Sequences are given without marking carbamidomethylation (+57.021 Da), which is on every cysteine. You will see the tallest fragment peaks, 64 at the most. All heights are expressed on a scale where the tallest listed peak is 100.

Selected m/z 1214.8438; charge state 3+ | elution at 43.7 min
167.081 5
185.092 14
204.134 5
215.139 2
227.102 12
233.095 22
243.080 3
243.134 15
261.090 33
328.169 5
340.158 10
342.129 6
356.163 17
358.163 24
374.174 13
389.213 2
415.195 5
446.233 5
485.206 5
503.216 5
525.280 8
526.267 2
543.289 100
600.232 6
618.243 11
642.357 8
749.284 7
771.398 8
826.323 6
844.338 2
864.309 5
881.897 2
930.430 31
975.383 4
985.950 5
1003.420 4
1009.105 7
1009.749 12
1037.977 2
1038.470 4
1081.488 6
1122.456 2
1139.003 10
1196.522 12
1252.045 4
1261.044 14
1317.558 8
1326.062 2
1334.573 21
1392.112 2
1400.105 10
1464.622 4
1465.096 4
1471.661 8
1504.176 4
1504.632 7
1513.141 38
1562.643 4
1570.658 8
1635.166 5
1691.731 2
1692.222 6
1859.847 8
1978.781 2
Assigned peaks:
204.134: y2 +GK
389.213: y4 +GQ
446.233: y5 +G
543.289: y6 +P
642.357: y7 +V
771.398: y8 +E
1471.661: y15
881.897: y18++ +GPH
1859.847: y19 +P
930.430: y19++
1037.977: y21++ +SQ
1081.488: y22++ +S
1139.003: y23++ +D
1196.522: y24++ +D
1261.044: y25++ +E
1334.573: y26++ +F
1400.105: y27++ +M
1464.622: y28++ +E
1513.141: y29++ +P
1570.658: y30++ +N(deam)
1635.166: y31++ +E
1691.731: y32++ +L
261.090: b2 +EM
374.174: b3 +L
503.216: b4 +E
618.243: b5 +N(deam)
844.338: b7 +PE
975.383: b8 +M
1122.456: b9 +F
526.267: y6-NH3
985.950: y20-NH3++
1252.045: y25-H2O++
1326.062: y26-NH3++
1504.632: y29-NH3++
243.080: b2-H2O
356.163: b3-H2O
485.206: b4-H2O
600.232: b5-H2O
826.323: b7-H2O
233.095: a2
215.139: internal LE-CO
227.102: internal PE
243.134: internal LE
342.129: internal EN(deam)P
358.163: internal LEN(deam)
749.284: internal PEMFED
1038.470: y21++ iso1
1692.222: y32++ iso1
Interpretation: EMLEN(deam)PEMFEDDSSQPGPHPNASSEDEVPGGQGK (0.99)
Modifications: deamidation on N5
Chemical formula: C150H224N40O62S2
Calculated monoisotopic mass: 3641.5046 Da
Error: +1.4 ppm
Cleavages seen: 21 of 33
From protein: Retinoic acid receptor gamma (RARG, P13631)
Location: 414-447

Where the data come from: The sample comes from Homo sapiens. Proteolytic enzyme: trypsin. Peptides were fragmented with HCD.